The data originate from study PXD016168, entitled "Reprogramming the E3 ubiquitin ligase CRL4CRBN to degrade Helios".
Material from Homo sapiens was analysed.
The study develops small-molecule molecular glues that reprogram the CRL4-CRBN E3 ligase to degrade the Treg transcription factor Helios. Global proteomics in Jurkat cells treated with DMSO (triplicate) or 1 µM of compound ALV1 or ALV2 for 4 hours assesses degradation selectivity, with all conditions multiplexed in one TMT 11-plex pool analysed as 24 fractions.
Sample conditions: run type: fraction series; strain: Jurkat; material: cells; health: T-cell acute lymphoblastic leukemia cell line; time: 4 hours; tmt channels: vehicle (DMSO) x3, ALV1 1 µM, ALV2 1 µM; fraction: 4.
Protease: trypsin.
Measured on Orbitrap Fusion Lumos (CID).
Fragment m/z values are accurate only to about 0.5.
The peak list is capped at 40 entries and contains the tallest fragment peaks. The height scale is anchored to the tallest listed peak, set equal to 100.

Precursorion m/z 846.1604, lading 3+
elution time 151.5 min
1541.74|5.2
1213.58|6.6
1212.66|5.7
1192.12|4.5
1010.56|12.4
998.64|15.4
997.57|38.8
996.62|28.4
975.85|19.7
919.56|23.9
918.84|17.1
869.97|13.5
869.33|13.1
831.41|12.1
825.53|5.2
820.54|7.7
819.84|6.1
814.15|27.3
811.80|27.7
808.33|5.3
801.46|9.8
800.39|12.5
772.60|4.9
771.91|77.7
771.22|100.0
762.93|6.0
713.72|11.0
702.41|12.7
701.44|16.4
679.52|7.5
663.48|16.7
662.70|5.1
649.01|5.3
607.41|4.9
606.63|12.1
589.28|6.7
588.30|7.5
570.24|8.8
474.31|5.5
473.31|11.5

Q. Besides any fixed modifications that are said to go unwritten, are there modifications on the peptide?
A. Yes, it bears a TMT 6/10/11-plex tag on the N-terminus, a TMT 6/10/11-plex tag on K1, formylation on S14 and a TMT 6/10/11-plex tag on K16.

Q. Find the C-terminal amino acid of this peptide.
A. Residue: lysine (K).

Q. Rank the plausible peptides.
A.
1. [+229.1629]-K[+229.1629]YEQGFITDPVVLS[+27.9949]PK[+229.1629]: 0.90

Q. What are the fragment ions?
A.
473.31: y2
570.24: y3-18
588.30: y3
606.63: b6^2 or y9^2
663.48: y10^2
701.44: y4
713.72: b8^2
771.22: b9^2
800.39: y5
820.54: y13-18^2
869.33: b11^2
918.84: b12^2
975.85: y15^2
996.62: y7
1212.66: y9

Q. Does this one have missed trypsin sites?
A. The peptide has 1, after K1.

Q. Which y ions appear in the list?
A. y2, y3, y4, y5, y7, y9, y10 and y15.

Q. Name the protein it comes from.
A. Inosine-5'-monophosphate dehydrogenase 2 (IMPDH2, P12268), residues 109 to 124.

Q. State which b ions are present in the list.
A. b8, b9, b11 and b12.